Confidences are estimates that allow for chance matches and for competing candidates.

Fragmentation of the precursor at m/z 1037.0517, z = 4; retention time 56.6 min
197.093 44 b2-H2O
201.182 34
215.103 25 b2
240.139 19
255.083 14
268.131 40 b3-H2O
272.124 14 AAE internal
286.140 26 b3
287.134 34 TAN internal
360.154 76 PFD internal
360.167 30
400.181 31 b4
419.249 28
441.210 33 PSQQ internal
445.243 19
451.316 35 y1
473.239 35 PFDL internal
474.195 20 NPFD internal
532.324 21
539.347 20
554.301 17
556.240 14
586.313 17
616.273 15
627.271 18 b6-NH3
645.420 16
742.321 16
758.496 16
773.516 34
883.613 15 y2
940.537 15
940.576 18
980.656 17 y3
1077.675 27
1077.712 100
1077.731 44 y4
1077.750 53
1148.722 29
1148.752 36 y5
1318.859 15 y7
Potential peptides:
- [+42.0106]-ATANPFDLLGDDAEDPSQQLAAAEAMAAAVAPPK[+304.2054]K[+304.2054] (prob. 90%)
Chemical formula: C167[13C]14H290N46[15N]2O60S; Calculated monoisotopic mass: 4144.1248 Da; Matched intensity: 49%; Bond coverage: 9 of 34; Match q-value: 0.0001; Residues the ladder does not order: A1-T2, P5-A28, A29-V30

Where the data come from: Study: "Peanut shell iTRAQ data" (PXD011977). The sample comes from Arachis hypogaea. Conditions of this sample: run type: fraction series; material: shell; extract: high-pH reversed-phase peptide fraction; itraq channels: mixed treatment conditions. Digestion enzyme: trypsin. Run on TripleTOF 5600.